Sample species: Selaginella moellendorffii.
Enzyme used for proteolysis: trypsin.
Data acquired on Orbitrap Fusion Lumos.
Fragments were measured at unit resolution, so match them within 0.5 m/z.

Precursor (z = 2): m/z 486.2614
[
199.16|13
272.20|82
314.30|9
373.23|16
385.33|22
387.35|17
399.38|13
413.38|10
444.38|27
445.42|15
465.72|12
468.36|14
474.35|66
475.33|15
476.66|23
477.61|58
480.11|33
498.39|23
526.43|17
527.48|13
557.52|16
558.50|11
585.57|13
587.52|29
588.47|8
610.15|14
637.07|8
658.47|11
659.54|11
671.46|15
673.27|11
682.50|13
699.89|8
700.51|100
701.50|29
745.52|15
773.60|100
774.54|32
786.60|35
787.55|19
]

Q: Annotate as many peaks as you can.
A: y_2 272.20, y_3 387.35, y_4 474.35, y_5 587.52, y_6 658.47, y_7 773.60, b_2 199.16, b_3 314.30, b_4 385.33, b_5 498.39, b_6 585.57, b_7 700.51, b_7-H2O 682.50, p-H2O^2 477.61, y_4 M+1 475.33, y_5 M+1 588.47, b_7 M+1 701.50, y_7 M+1 774.54

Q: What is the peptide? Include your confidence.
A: VVDALSDPR
Certainty: 99%
Competing matches: none close